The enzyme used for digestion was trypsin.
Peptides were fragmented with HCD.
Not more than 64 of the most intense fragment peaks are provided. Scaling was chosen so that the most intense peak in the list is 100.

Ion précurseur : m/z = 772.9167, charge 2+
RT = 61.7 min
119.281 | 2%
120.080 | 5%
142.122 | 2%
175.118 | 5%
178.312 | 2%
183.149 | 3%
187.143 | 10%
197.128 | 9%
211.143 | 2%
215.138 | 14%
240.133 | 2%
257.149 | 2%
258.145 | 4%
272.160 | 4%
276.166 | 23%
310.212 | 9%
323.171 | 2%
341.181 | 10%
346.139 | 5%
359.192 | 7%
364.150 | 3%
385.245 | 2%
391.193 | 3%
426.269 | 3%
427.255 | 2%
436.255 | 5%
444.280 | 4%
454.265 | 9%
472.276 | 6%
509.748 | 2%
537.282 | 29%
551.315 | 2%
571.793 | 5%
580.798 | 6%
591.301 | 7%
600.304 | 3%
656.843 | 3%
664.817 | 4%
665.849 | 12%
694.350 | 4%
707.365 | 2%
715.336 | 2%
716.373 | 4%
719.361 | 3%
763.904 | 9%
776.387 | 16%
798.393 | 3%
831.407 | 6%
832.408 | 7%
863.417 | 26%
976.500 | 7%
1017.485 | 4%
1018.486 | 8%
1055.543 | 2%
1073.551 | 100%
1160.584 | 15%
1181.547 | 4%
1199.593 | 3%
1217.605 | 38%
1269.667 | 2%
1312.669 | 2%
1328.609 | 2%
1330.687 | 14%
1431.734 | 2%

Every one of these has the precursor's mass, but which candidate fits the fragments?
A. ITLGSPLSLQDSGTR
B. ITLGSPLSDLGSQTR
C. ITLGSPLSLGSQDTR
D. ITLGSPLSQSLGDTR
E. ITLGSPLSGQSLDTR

Candidate E: ITLGSPLSGQSLDTR. The number of matched b and y ions is 18 for A, 18 for B, 19 for C, 19 for D and 21 for E.

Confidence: 0.99
Ion assignments: 175.118 y(1) | 276.166 y(2) | 391.193 y(3) | 591.301 y(5) | 719.361 y(6) | 776.387 y(7) | 863.417 y(8) | 976.500 y(9) | 1073.551 y(10) | 537.282 y(10)^2+ | 1160.584 y(11) | 580.798 y(11)^2+ | 1217.605 y(12) | 1330.687 y(13) | 665.849 y(13)^2+ | 1431.734 y(14) | 716.373 y(14)^2+ | 215.138 b(2) | 385.245 b(4) | 472.276 b(5) | 1269.667 b(13) | 1055.543 y(10)-H2O | 571.793 y(11)-H2O^2+ | 1199.593 y(12)-H2O | 600.304 y(12)-H2O^2+ | 1312.669 y(13)-H2O | 656.843 y(13)-H2O^2+ | 707.365 y(14)-H2O^2+ | 197.128 b(2)-H2O | 310.212 b(3)-H2O | 454.265 b(5)-H2O | 551.315 b(6)-H2O | 187.143 a(2) | 444.280 a(5) | 763.904 prec-H2O^2+ | 183.149 int(PL-CO) | 211.143 int(PL) | 240.133 int(LGS-H2O) | 258.145 int(LGS) | 272.160 int(TLG) | 359.192 int(TLGS)
Likely also present: DTFYWHQLYDR, charge 2, m/z 772.35; its peaks: 364.150 b(3) | 694.350 y(5) | 831.407 y(6) | 1017.485 y(7)